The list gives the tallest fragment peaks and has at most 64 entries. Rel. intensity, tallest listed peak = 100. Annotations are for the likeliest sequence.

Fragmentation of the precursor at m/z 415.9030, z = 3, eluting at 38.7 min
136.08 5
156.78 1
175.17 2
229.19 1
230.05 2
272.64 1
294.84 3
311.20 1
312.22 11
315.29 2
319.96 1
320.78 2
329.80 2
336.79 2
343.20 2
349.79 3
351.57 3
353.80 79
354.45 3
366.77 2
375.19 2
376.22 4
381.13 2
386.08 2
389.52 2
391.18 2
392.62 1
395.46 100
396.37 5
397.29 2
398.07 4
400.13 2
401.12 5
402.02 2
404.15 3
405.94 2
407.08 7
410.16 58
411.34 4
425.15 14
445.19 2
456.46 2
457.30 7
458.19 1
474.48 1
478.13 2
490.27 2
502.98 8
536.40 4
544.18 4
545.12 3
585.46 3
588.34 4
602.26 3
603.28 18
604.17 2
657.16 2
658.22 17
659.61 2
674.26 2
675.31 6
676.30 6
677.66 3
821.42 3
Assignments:
y6^2	395.46
p-18^3	410.16
b5	658.22
y3	425.15
y2	312.22
b3	457.30
imm. Y	136.08
y4	588.34
b4	544.18
b8^2	536.40
b6	821.42
y4^2	294.84
y1	175.17
b3 isotope	458.19
Rank 1: [+229.1629]-VGASNYLHR [high, 98%]
Modified residues: a TMT 6/10/11-plex tag on the N-terminus; Molecular formula: C52[13C]4H89N16[15N]O15; Error: +3.5 ppm; Explained intensity: 51%; Cleavages seen: 6 of 8; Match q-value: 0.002; Source protein: F-box only protein 22 (Fbxo22, Q78JE5); Location: 229-237; Order not shown by the fragments: V1-A3

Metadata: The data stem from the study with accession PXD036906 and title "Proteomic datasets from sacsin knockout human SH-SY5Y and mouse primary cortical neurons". Derived from Mus musculus. Peptides were generated by digestion with trypsin. Fragmentation technique: CID. Fragments were measured at unit resolution, so match them within 0.5 m/z.